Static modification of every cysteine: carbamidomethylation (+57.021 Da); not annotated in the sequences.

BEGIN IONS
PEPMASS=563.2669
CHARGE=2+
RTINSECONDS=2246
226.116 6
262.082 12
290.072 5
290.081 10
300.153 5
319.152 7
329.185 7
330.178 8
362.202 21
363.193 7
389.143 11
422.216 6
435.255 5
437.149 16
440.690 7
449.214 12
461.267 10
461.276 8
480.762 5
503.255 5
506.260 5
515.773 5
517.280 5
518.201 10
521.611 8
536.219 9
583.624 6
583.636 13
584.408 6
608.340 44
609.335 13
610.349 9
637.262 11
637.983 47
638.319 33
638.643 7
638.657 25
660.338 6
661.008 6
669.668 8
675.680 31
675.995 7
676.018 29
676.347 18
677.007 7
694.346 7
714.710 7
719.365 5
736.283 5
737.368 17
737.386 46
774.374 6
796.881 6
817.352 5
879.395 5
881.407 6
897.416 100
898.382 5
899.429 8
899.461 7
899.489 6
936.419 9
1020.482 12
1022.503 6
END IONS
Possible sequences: {"DLCEFVTNK": 0.99}
Elemental formula: C48H76N12O17S | Calculated mass: 1124.5172 Da | Precursor mass error: +1.8 ppm | Intensity explained: 36% | Protein's organism: Candidatus Lokiarchaeum | Precursor neutral mass: 1124.519 Da
Peak assignments: 897.416: y7, 737.386: y6, 608.340: y5, 362.202: y3, 437.149: int(CEF), 449.214: y7^2, 389.143: b3, 518.201: b4, 536.219: int(CEFV), 461.276: y4, 440.690: y7-17^2, 719.365: y6-18, 879.395: y7-18

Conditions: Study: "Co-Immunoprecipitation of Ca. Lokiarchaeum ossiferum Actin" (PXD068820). Sample: Candidatus Lokiarchaeum ossiferum. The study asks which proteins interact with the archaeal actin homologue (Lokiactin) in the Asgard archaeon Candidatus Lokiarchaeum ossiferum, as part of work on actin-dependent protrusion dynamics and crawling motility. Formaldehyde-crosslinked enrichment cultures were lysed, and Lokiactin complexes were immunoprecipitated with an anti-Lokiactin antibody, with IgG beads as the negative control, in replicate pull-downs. Sample conditions: material: formaldehyde-crosslinked cell lysate; treatment: IgG beads (control); extract: immunoprecipitation, on-bead digest. Protein cleavage by trypsin. These spectra were measured on timsTOF HT.